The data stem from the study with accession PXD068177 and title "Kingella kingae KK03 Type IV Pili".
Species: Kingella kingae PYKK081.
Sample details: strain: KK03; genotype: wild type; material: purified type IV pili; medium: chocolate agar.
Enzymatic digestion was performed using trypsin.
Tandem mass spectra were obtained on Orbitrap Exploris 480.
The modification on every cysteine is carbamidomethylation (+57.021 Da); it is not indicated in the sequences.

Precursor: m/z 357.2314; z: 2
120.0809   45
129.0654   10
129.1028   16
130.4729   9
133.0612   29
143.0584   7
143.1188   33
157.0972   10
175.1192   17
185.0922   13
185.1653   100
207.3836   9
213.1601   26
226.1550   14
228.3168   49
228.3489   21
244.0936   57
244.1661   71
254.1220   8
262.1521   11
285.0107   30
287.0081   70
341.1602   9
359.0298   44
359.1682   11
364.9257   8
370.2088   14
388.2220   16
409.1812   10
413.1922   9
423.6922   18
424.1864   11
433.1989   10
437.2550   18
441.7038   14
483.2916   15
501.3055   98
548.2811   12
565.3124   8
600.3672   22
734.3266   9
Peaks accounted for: y2 +PK at 244.1661; y4 +GS at 388.2220; y5 +L at 501.3055; y6 +V at 600.3672; b2 +LV at 213.1601; y1-H2O at 129.1028; y2-H2O at 226.1550; y4-H2O at 370.2088; y5-H2O at 483.2916; a2 at 185.1653
Best hit: LVLGSPK
Conf.: 95%
Mods: none | Formula: C33H60N8O9 | Bonds covered: 4 of 6 | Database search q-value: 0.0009 | Species: Kingella kingae | Measured neutral mass: 712.448 Da | Residues whose order the peaks leave open: G4-S5, P6-K7